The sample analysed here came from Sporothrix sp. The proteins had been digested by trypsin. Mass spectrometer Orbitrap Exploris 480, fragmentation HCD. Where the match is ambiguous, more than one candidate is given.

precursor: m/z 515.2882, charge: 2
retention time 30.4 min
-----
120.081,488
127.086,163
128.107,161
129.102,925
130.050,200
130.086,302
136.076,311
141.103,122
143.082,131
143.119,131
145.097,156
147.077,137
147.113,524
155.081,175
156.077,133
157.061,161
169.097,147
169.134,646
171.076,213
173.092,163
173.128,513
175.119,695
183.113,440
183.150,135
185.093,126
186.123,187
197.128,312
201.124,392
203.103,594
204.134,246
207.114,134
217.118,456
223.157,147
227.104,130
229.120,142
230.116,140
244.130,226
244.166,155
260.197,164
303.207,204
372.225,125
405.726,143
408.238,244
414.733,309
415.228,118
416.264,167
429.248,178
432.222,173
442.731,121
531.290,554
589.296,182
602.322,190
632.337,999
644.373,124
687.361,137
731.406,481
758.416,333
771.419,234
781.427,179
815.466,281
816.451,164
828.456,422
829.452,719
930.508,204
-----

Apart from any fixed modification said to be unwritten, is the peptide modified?
The answer is no.

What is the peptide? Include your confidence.
VTANLVQER
Certainty: confident, 99%

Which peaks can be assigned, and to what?
175.119 = y1 | 432.222 = y3 | 531.290 = y4 | 644.373 = y5 | 758.416 = y6 | 829.452 = y7 | 415.228 = y7++ | 930.508 = y8 | 201.124 = b2 | 183.113 = b2-H2O | 173.128 = a2 | 244.166 = a3

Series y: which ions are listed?
y1, y3, y4, y5, y6, y7 and y8.

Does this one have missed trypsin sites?
No, none.

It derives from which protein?
Vacuolar protein sorting-associated protein 17 (VPS17, A0ABP0B1F6, Sporothrix eucalyptigena), residues 480 to 488 (other genes whose proteins hold it: 1).